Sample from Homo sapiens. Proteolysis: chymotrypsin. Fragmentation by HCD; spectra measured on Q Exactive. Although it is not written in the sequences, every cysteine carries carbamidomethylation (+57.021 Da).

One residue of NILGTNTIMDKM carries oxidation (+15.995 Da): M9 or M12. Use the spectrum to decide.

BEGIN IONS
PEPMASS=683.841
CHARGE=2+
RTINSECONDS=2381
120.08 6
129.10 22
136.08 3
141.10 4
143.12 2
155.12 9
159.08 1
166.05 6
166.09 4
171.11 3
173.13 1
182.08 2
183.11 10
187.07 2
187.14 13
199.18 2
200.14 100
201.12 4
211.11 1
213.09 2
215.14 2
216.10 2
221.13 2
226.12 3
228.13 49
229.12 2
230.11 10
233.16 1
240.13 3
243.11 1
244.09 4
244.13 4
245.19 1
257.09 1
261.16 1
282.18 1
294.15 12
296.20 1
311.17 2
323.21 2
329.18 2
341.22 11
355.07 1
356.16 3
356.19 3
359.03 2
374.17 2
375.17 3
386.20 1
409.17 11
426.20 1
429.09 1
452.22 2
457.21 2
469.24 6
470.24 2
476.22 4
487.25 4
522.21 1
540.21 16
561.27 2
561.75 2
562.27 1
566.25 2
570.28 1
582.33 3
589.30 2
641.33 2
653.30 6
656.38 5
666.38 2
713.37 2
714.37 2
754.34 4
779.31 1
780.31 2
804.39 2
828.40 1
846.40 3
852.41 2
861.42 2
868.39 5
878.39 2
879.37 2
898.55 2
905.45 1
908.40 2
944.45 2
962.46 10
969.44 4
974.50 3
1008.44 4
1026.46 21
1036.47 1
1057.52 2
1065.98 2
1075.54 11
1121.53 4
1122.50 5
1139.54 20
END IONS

The ion evidence from y1+ at 166.05, y2+ at 294.15 and y3+ at 409.17 matches a modified M12 and not a modification on M9. The position is M12, as in NILGTNTIMDKM(+15.99).

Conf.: 99%
Identified fragments:
ion	m/z
int. LG-CO	143.12
int. GT	159.08
y1+	166.05
int. LG	171.11
int. TI-CO	187.14
a2+	200.14
b2-NH3+	211.11
int. TI	215.14
int. TN	216.10
b2+	228.13
int. DK	244.13
y2+	294.15
int. NTI-H2O	311.17
b3-H2O+	323.21
int. NTI	329.18
b3+	341.22
int. GTNT	374.17
int. MDK	375.17
int. LGTN	386.20
y3+	409.17
y8-H2O++	476.22
y4-H2O+	522.21
y4+	540.21
y10-H2O++	561.27
y10++	570.28
y5-CH4SO+	589.30
y5+	653.30
y6+	754.34
y7+	868.39
y9-CH4SO+	962.46
y8+	969.44
y9-H2O+	1008.44
y9+	1026.46
y10-CH4SO+	1075.54
y10-H2O+	1121.53
y10+	1139.54